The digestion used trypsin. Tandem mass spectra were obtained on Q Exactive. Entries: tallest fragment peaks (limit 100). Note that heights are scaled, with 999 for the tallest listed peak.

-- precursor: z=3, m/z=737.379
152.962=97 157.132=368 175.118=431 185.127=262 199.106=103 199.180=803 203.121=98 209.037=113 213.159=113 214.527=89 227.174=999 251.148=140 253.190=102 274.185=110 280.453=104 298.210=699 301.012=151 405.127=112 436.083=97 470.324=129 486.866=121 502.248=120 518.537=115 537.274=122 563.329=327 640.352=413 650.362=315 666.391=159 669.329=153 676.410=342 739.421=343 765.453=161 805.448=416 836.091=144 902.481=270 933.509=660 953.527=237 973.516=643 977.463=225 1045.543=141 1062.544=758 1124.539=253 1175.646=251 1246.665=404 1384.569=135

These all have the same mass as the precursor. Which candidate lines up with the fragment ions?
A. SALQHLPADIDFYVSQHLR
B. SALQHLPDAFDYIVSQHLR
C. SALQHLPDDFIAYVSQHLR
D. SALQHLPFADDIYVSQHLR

C, which is SALQHLPDDFIAYVSQHLR.

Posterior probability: 0.99
Explained peaks: 175.118 -> y1; 537.274 -> b5; 640.352 -> y5; 650.362 -> b6; 739.421 -> y6; 902.481 -> y7; 973.516 -> y8; 977.463 -> b9; 1124.539 -> b10
Apparently also in the isolation window: LLALEQELFAAVR [z=2] - 227.174 -> b2; 274.185 -> y2; 298.210 -> b3; 563.329 -> y5; 676.410 -> y6; 805.448 -> y7; 933.509 -> y8; 1175.646 -> y10